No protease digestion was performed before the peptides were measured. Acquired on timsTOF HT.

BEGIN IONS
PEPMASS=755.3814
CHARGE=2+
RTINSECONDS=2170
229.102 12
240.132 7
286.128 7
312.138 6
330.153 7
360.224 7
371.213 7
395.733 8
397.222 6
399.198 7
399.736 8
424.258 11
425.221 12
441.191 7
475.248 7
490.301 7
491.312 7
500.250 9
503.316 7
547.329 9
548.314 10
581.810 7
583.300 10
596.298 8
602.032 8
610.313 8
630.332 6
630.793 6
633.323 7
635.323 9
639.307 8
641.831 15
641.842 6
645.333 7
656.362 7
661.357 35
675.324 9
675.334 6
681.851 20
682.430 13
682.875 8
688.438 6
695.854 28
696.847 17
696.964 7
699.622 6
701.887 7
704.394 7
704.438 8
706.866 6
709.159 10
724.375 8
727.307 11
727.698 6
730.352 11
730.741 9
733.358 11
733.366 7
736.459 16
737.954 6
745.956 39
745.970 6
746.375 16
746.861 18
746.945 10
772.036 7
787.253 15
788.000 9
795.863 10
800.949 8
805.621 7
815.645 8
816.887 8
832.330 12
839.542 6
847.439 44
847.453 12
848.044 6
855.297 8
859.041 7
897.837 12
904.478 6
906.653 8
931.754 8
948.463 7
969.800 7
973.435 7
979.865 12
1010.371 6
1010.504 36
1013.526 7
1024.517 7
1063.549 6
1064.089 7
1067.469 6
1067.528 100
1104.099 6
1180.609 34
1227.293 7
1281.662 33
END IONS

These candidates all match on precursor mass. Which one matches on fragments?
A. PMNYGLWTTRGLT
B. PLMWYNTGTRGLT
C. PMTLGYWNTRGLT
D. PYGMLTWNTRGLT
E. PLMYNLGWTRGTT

C, sequence PMTLGYWNTRGLT.

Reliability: 99%
Annotation: y9 at 1067.528, y7 at 847.439, y8 at 1010.504, y6 at 661.357, y10 at 1180.609, y11 at 1281.662, b12++ at 695.854, p-NH3++ at 746.861, p-H2O++ at 746.375, b4-H2O at 425.221, b2 at 229.102, b5 at 500.250, y5 at 547.329, b11++ at 639.307, y10-H2O++ at 581.810, b3 at 330.153, y12++ at 706.866, b11-NH3++ at 630.793, b3-H2O at 312.138